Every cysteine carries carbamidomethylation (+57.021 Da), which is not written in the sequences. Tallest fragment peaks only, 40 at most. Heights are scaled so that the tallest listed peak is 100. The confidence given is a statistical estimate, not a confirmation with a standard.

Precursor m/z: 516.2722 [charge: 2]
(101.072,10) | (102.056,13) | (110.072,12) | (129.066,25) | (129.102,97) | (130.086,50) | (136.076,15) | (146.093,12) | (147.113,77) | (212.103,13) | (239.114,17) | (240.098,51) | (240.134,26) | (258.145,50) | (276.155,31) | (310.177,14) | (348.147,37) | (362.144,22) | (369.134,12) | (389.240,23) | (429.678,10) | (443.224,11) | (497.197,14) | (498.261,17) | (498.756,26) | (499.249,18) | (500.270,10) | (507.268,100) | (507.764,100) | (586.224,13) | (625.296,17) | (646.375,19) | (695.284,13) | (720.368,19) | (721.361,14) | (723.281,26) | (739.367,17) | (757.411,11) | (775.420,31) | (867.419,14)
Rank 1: QQEEKIEK
Estimated probability: 98%
PTMs: none
Molecular formula: C43H74N12O17
Error: +0.3 ppm
Bond coverage: 5 of 7
Precursor neutral mass: 1030.530 Da
Order not shown by the fragments: E4-K5
Peak labels: 507.764 (p-NH3²⁺), 507.268 (p-H2O²⁺), 129.102 (y1-H2O), 147.113 (y1), 240.098 (b2-NH3), 258.145 (y2-H2O), 130.086 (y1-NH3), 775.420 (y6), 276.155 (y2), 389.240 (y3), 646.375 (y5), 625.296 (b5-H2O), 239.114 (b2-H2O), 739.367 (b6-NH3), 497.197 (b4-H2O), 867.419 (b7-H2O), 102.056 (immonium E), 757.411 (y6-H2O), 443.224 (b7²⁺), 500.270 (EEKI internal), 101.072 (a1)

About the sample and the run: The sample comes from Homo sapiens. Sample details: run type: fraction series; material: kidney cortex biopsy, pooled; fraction: gel slice 23. Protein cleavage by trypsin. For these measurements the instrument was Q Exactive HF.